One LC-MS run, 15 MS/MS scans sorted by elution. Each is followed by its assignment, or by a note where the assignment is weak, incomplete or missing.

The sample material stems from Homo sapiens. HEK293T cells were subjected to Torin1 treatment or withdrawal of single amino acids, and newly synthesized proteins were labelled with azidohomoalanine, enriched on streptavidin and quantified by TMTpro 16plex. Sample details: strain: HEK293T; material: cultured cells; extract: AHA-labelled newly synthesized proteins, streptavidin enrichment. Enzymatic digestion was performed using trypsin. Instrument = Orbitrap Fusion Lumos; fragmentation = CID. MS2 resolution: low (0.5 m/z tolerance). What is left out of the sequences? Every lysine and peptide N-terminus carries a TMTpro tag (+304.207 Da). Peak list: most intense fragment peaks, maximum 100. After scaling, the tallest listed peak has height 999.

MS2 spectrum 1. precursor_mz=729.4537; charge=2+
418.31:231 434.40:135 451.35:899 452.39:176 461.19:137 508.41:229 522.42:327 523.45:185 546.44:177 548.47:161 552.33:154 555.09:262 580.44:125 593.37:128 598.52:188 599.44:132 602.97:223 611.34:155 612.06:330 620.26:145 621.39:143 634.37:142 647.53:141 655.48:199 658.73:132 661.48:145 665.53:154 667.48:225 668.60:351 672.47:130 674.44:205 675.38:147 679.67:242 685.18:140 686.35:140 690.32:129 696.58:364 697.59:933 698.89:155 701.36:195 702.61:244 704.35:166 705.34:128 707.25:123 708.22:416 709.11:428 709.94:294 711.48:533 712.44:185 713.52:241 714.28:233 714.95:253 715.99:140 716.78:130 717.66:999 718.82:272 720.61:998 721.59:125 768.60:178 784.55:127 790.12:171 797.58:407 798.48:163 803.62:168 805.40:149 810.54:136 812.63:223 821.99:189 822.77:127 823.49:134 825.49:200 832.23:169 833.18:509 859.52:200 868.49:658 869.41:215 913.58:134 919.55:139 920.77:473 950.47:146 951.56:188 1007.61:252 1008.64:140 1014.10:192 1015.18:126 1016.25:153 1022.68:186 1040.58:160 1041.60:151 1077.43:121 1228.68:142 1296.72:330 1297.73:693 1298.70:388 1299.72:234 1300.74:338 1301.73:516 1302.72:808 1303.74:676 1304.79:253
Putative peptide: IQSGIFGK
Conf.: 90%
Could also be: none
Peak annotations: 418.31 (b1); 451.35 (y1); 452.39 (y1 isotope); 508.41 (y2); 546.44 (b2); 655.48 (y3); 672.47 (b4-H2O); 690.32 (b4); 720.61 (prec-H2O^2); 768.60 (y4); 803.62 (b5); 825.49 (y5); 950.47 (b6); 1007.61 (b7); 1008.64 (b7 isotope); 1040.58 (y7)

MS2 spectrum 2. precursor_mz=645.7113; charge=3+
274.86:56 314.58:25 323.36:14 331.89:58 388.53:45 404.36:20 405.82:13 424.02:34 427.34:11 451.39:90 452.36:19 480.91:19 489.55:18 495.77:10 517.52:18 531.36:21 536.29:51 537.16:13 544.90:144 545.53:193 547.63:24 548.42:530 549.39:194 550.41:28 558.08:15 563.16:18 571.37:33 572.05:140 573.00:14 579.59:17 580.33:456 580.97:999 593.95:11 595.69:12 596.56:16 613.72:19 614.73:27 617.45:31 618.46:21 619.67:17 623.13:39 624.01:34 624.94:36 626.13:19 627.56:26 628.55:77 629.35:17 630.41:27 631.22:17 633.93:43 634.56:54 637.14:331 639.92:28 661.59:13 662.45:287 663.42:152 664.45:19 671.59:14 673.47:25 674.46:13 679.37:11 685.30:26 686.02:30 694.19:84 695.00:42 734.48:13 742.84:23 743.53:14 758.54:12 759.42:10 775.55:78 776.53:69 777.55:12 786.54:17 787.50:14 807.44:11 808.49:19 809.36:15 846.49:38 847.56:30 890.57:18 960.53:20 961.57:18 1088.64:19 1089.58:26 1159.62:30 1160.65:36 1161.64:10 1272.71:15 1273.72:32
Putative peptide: VLEEANQAINPK isolated at M+1
Conf.: 90%
Could also be: RSLSELADPNPK [5%]
Peak annotations (first sequence): 274.86 (y2^2); 331.89 (y3^2); 404.36 (b1); 451.39 (y1); 452.36 (y1 isotope); 531.36 (y2-NH3); 544.90 (y7^2 or b7^2); 548.42 (y2); 549.39 (y2 isotope); 580.33 (b8^2 or y8^2); 637.14 (b9^2); 662.45 (y3); 663.42 (y3 isotope); 694.19 (b10^2)

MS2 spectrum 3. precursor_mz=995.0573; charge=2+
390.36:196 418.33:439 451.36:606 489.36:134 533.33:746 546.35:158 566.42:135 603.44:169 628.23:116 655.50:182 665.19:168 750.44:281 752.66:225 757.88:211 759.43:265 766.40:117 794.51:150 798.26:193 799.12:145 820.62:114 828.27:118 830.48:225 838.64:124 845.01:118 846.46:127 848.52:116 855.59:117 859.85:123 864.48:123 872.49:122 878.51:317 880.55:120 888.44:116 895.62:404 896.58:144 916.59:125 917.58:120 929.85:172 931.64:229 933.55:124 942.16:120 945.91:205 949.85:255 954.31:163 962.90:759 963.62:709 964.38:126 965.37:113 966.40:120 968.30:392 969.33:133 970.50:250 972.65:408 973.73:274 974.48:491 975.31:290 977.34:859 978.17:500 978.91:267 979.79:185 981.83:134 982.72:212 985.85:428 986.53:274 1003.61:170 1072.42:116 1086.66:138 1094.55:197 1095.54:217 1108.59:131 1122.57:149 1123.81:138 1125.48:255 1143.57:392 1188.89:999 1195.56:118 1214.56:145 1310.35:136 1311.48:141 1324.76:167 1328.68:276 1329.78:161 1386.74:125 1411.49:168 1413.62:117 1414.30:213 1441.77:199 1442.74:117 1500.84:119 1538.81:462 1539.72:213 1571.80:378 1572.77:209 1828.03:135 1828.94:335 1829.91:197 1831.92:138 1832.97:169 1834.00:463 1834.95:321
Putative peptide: IANTYNLTEVDK
Conf.: 98%
Could also be: none
Peak annotations: 390.36 (a1); 418.33 (b1); 451.36 (y1); 489.36 (b2); 566.42 (y2); 603.44 (b3); 794.51 (y4); 878.51 (y5-NH3); 895.62 (y5); 896.58 (y5 isotope); 963.62 (b6-H2O); 985.85 (prec-H2O^2); 1094.55 (b7); 1122.57 (y7); 1195.56 (b8); 1324.76 (b9); 1386.74 (y9); 1500.84 (y10); 1538.81 (b11); 1539.72 (b11 isotope); 1571.80 (y11); 1572.77 (y11 isotope)

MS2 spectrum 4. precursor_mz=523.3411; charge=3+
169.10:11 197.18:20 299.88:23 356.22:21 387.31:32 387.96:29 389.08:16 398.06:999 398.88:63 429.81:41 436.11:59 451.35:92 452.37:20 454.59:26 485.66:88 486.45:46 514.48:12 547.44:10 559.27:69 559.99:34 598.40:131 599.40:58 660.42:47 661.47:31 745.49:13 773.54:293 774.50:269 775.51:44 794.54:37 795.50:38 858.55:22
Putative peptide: EILIPVFK isolated at M+1
Conf.: 80%
Could also be: none
Peak annotations: 299.88 (y2^2); 387.31 (b4^2); 398.06 (y4^2); 451.35 (y1); 452.37 (y1 isotope); 454.59 (y5^2); 485.66 (b6^2); 547.44 (b2); 598.40 (y2); 599.40 (y2 isotope); 660.42 (b3); 773.54 (b4); 794.54 (y4)

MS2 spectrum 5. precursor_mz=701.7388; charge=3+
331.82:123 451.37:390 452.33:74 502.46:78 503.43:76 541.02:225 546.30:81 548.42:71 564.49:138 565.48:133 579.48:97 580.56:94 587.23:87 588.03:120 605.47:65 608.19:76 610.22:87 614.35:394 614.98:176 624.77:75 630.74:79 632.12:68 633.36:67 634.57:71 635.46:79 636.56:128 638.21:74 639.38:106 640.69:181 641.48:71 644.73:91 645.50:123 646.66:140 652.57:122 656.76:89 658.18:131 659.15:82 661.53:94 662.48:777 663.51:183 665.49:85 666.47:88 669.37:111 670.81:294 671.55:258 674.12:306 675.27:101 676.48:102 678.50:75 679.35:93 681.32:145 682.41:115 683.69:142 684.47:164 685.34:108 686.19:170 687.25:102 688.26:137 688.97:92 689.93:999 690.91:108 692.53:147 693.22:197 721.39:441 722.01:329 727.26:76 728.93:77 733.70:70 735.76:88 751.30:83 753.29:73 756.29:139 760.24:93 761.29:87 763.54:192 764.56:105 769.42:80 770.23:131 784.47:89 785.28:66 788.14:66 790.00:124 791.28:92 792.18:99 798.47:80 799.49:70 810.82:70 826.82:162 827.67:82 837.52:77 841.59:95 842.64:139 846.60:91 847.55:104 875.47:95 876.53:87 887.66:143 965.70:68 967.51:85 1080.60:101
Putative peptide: LESFADIFLTPNK
Conf.: 90%
Could also be: none
Peak annotations: 451.37 (y1); 452.33 (y1 isotope); 541.02 (b7^2); 548.42 (y2-NH3); 605.47 (b8-H2O^2); 614.35 (b8^2); 634.57 (b3); 662.48 (y3); 663.51 (y3 isotope); 721.39 (b10^2); 735.76 (y10^2); 763.54 (y4); 764.56 (y4 isotope); 770.23 (b11^2 or y11-H2O^2); 967.51 (b6); 1080.60 (b7)

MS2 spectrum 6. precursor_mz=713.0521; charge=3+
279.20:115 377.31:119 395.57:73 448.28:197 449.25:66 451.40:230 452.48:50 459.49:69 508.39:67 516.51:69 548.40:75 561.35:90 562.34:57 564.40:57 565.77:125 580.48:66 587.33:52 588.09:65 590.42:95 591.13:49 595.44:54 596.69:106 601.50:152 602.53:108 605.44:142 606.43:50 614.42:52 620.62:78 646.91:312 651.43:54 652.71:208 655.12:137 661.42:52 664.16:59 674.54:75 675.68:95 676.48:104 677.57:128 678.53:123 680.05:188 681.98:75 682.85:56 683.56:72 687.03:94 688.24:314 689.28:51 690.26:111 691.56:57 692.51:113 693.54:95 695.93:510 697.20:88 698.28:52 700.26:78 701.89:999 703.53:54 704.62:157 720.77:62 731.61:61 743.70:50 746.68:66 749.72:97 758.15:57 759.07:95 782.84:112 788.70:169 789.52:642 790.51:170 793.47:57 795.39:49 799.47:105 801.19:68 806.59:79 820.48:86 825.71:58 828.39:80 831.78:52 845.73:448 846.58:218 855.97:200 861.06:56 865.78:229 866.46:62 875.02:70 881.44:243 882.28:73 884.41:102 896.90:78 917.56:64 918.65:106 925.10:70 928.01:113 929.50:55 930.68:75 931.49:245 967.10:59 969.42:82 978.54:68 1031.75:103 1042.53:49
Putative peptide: ELELQFDLGNLLASDR
Conf.: 90%
Could also be: none
Peak annotations: 377.31 (y3); 448.28 (y4); 449.25 (y4 isotope); 561.35 (y5); 646.91 (b8^2); 674.54 (y6); 675.68 (b9^2); 676.48 (b3); 731.61 (y13^2); 788.70 (y7); 845.73 (b12^2 or y8); 881.44 (b13^2); 917.56 (b5)

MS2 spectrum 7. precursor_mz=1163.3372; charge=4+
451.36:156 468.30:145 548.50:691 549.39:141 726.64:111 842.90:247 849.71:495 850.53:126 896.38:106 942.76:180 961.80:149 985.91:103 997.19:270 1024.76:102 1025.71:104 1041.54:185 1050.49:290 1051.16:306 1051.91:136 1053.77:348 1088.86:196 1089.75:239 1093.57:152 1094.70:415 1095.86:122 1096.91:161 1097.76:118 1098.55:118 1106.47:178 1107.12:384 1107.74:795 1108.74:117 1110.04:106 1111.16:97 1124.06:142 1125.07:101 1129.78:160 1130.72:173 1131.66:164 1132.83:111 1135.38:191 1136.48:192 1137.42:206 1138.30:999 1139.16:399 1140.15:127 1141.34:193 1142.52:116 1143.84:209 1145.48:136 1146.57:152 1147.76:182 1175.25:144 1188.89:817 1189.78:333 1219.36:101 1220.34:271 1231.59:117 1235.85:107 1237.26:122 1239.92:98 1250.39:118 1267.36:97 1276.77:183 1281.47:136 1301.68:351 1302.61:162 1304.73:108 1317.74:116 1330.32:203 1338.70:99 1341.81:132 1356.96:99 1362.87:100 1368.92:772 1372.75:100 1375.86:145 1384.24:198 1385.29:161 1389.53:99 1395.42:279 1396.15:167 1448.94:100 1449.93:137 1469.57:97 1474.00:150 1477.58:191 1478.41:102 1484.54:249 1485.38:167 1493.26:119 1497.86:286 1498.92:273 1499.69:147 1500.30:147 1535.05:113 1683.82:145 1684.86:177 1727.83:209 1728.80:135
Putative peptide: YPVKPEEMDWSELYPEFFAPLTQNQSHDDPK
Conf.: 99%
Could also be: none
Peak annotations: 451.36 (y1); 468.30 (b1); 548.50 (y2); 549.39 (y2 isotope); 849.71 (b9^2); 1050.49 (b12^2); 1089.75 (y16^2); 1107.12 (b13^2); 1130.72 (y7); 1138.30 (y17^2); 1188.89 (b14^2); 1237.26 (b15^2); 1301.68 (b16^2); 1304.73 (b6-H2O); 1372.75 (y9); 1384.24 (y21^2); 1448.94 (b18^2); 1477.58 (y22^2); 1484.54 (b19^2); 1535.05 (y23^2); 1683.82 (y12); 1684.86 (y12 isotope)

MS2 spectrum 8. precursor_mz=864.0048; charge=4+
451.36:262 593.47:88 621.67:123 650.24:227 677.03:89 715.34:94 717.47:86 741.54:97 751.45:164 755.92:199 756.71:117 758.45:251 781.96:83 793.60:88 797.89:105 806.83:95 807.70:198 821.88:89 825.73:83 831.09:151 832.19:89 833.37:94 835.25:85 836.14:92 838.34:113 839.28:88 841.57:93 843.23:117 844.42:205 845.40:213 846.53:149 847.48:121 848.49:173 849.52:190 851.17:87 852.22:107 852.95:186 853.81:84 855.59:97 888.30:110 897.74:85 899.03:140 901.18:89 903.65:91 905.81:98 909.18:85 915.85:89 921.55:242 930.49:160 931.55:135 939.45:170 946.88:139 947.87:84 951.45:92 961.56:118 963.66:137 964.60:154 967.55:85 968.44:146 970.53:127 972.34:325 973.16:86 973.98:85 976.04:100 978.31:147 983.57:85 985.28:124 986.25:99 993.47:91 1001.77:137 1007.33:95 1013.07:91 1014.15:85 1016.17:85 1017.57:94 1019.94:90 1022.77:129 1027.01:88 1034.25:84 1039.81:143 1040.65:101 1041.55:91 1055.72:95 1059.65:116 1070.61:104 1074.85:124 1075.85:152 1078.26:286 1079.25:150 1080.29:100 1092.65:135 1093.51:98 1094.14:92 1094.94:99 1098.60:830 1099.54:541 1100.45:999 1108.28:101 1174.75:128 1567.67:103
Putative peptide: FISTKLPDKTVEFLQEYIVNR
Conf.: 99%
Could also be: none
Peak annotations: 593.47 (b5^2); 755.92 (y12^2 or b8^2); 793.60 (y6); 921.55 (y7); 972.34 (y13^2 or b9^2); 1022.77 (b10^2 or b18^3); 1078.26 (y15^2)

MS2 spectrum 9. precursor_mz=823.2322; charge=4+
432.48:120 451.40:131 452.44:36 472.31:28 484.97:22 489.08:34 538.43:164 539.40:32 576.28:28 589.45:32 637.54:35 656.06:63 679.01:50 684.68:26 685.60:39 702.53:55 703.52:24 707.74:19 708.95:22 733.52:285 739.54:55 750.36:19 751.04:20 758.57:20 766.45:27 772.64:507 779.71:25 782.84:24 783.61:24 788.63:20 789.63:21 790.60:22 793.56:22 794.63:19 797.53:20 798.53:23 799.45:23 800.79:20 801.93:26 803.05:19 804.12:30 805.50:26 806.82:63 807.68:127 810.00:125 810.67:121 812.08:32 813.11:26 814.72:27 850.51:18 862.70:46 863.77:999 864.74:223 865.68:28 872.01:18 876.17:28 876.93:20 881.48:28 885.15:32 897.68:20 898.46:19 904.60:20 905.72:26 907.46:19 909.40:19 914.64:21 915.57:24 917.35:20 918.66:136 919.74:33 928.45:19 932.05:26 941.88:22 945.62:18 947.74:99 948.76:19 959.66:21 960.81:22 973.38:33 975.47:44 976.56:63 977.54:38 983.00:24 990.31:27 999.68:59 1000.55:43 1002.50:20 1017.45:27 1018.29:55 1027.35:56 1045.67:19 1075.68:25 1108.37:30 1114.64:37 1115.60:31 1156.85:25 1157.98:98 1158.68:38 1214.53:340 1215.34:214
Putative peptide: SLVHAGVPASYLLIPAASYVLPEVSK
Conf.: 99%
Could also be: none
Peak annotations: 432.48 (y5^2); 451.40 (y1); 452.44 (y1 isotope); 538.43 (y2); 539.40 (y2 isotope); 637.54 (y3); 766.45 (y4); 863.77 (b14^2 or y5); 947.74 (b16^2); 1075.68 (y7); 1157.98 (b20^2); 1214.53 (b21^2)

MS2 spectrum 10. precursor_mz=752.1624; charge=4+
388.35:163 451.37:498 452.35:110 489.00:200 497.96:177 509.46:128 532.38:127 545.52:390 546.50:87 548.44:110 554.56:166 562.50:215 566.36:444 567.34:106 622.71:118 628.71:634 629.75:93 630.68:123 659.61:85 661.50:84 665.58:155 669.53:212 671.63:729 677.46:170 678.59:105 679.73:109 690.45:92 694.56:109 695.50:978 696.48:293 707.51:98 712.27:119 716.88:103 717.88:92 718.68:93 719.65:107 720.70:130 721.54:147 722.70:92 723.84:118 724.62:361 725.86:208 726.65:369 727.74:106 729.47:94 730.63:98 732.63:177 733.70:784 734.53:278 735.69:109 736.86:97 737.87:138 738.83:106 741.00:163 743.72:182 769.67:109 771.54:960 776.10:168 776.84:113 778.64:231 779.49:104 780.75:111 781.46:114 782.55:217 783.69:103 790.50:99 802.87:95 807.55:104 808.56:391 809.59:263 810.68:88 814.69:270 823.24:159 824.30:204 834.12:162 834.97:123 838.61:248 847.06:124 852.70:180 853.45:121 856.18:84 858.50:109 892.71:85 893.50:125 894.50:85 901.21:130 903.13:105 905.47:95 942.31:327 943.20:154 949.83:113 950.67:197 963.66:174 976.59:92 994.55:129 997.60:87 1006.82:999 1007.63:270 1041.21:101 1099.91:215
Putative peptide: GFPTDATLDDIKEWLEDK
Conf.: 99%
Could also be: none
Peak annotations: 451.37 (y1); 452.35 (y1 isotope); 509.46 (b2); 566.36 (y2); 567.34 (y2 isotope); 669.53 (b10^2); 671.63 (y11^3); 695.50 (y3); 696.48 (y3 isotope); 707.51 (b4); 808.56 (y4); 809.59 (y4 isotope); 892.71 (y9^2); 893.50 (b6); 894.50 (b6 isotope); 942.31 (b12^2); 976.59 (b7-H2O or y5-H2O); 994.55 (y5 or b7); 1006.82 (y11^2 or b13^2); 1099.91 (b14^2)

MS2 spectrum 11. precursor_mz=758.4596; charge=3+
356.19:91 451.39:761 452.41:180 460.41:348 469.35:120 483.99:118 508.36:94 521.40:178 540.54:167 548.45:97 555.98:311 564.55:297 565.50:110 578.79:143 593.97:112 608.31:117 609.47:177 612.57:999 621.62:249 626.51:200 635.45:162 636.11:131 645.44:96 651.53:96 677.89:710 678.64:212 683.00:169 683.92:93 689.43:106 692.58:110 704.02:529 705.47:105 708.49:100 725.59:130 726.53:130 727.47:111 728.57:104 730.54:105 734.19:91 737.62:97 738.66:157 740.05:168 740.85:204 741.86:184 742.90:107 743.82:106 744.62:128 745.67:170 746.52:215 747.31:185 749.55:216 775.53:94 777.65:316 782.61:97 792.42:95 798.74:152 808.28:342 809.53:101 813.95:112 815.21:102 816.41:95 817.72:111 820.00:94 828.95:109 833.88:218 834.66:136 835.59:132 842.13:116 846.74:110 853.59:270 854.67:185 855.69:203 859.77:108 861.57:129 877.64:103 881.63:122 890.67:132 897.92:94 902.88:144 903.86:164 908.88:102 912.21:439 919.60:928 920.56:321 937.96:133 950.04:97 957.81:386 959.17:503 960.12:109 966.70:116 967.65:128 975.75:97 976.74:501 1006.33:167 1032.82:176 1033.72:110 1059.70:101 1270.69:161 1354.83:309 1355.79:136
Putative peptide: FLVTYISLLPEEIK
Conf.: 90%
Could also be: none
Peak annotations: 451.39 (y1); 460.41 (y5^2); 555.98 (b7-H2O^2); 564.55 (y2); 612.57 (b8-H2O^2); 621.62 (b8^2); 677.89 (b9^2); 919.60 (y5); 920.56 (y5 isotope); 1032.82 (y6); 1033.72 (y6 isotope); 1354.83 (b9); 1355.79 (b9 isotope)

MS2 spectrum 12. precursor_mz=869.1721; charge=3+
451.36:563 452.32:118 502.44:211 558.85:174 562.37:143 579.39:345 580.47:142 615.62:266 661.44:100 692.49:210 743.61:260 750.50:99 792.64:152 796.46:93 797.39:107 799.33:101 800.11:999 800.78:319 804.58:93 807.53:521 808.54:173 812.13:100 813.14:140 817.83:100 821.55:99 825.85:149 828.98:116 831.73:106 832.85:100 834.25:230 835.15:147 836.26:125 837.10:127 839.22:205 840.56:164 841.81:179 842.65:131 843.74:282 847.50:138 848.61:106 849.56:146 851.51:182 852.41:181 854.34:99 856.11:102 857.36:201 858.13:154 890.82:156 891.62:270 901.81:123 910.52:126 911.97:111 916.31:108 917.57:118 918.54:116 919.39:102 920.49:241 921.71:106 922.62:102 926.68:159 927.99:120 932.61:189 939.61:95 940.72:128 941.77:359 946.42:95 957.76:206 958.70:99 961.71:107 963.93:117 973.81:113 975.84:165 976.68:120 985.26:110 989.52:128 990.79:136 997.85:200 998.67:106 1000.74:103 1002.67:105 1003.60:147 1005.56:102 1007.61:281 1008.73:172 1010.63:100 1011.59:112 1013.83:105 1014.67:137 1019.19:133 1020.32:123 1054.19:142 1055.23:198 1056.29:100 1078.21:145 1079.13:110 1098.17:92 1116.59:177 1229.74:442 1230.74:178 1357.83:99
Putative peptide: EQELQALIQQLSIDLQK
Conf.: 99%
Could also be: none
Peak annotations: 451.36 (y1); 452.32 (y1 isotope); 562.37 (b2); 579.39 (y2); 580.47 (y2 isotope); 615.62 (b8^2); 692.49 (y3); 743.61 (b10^2); 800.11 (b11^2); 807.53 (y4); 808.54 (y4 isotope); 843.74 (b12^2); 901.81 (y13^2); 932.61 (b5); 957.76 (b14^2); 1003.60 (b6); 1007.61 (y6); 1008.73 (y6 isotope); 1116.59 (b7); 1229.74 (b8); 1230.74 (b8 isotope); 1357.83 (b9)

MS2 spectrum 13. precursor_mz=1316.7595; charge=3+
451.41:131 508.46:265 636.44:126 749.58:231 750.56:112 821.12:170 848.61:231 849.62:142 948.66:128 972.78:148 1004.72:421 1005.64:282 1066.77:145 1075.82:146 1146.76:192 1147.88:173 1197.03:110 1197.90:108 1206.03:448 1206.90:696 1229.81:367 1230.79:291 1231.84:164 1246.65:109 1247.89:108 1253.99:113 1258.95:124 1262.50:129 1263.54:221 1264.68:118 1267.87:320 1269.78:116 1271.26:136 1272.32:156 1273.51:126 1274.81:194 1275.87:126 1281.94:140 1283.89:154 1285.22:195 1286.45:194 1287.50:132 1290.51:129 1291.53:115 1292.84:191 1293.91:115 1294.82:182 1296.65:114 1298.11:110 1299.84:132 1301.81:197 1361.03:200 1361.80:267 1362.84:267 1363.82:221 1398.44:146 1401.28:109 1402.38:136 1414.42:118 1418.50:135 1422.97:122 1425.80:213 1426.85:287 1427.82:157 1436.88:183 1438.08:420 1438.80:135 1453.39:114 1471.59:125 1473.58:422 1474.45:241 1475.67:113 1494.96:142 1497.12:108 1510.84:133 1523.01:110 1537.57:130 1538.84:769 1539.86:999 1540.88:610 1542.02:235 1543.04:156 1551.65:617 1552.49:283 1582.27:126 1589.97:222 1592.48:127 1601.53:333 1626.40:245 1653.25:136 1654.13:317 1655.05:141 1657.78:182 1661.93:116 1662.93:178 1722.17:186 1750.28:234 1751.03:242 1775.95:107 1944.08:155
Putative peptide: GSGLLGSQPQPVIPASVIPEELISQAQVVLQGK
Conf.: 99%
Could also be: none
Peak annotations: 451.41 (y1); 508.46 (y2); 636.44 (y3); 749.58 (y4); 750.56 (y4 isotope); 848.61 (y5); 849.62 (y5 isotope); 1004.72 (b8); 1005.64 (b8 isotope); 1075.82 (y7); 1146.76 (y8); 1147.88 (y8 isotope); 1206.03 (y20^2); 1229.81 (b10); 1230.79 (b10 isotope); 1262.50 (y21^2); 1274.81 (y9); 1275.87 (y9 isotope); 1361.80 (y10); 1362.84 (y10 isotope); 1425.80 (b12); 1538.84 (b13); 1722.17 (y30^2)

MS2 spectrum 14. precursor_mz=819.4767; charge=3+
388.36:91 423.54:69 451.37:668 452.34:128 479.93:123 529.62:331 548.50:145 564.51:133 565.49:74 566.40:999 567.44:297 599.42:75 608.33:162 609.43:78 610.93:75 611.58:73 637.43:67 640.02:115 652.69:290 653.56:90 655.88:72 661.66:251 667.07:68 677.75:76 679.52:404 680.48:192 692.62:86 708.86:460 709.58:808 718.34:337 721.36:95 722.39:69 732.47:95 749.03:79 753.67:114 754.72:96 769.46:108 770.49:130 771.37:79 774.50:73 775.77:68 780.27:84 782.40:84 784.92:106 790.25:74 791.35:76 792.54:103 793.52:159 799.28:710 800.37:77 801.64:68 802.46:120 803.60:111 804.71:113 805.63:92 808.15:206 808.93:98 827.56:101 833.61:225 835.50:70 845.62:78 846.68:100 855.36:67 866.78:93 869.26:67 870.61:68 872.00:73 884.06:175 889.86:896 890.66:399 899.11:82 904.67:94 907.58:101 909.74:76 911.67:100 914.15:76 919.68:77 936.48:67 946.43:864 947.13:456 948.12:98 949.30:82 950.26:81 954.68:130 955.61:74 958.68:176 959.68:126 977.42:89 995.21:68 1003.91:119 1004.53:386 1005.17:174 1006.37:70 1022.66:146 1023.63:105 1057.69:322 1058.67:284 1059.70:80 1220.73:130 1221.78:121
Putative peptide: ADIQLLVYTIDDLIDK
Conf.: 99%
Could also be: none
Peak annotations: 451.37 (y1); 452.34 (y1 isotope); 566.40 (y2); 567.44 (y2 isotope); 661.66 (b9^2); 679.52 (y3); 680.48 (y3 isotope); 718.34 (b10^2); 732.47 (b4); 774.50 (y4-H2O); 792.54 (y4); 827.56 (b5-H2O); 845.62 (b5); 889.86 (b13^2); 907.58 (y5); 946.43 (b14^2); 958.68 (b6); 959.68 (b6 isotope); 1022.66 (y6); 1023.63 (y6 isotope); 1057.69 (b7); 1220.73 (b8); 1221.78 (b8 isotope)

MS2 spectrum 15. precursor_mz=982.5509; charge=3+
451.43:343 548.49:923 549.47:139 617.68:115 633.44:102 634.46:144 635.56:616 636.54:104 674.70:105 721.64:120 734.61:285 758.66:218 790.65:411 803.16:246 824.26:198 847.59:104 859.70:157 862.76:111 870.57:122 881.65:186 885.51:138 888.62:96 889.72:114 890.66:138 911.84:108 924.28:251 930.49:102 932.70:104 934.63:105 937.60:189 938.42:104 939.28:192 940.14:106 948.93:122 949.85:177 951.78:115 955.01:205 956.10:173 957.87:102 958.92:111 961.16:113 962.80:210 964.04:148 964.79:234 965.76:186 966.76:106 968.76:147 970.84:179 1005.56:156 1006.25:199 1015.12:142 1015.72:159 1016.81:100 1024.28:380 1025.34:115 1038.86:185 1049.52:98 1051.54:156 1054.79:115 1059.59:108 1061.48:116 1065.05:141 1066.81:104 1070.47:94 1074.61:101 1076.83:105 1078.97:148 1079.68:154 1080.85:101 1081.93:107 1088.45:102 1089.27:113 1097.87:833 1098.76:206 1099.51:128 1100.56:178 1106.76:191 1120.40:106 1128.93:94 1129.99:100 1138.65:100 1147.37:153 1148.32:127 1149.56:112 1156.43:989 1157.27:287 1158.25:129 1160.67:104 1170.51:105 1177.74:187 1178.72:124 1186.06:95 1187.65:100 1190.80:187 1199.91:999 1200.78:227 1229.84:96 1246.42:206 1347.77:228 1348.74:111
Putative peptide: LIDMLSEAGLSVIETTSFVSPK
Conf.: 99%
Could also be: none
Peak annotations: 451.43 (y1); 548.49 (y2); 549.47 (y2 isotope); 635.56 (y3); 636.54 (y3 isotope); 734.61 (y4); 824.26 (b13^2); 881.65 (y5); 888.62 (b14^2); 890.66 (b5); 939.28 (b15^2); 968.76 (y6); 1024.28 (b17-H2O^2); 1097.87 (b18-H2O^2); 1106.76 (b7); 1156.43 (b19^2); 1177.74 (b8); 1178.72 (b8 isotope); 1199.91 (b20^2); 1347.77 (b10); 1348.74 (b10 isotope)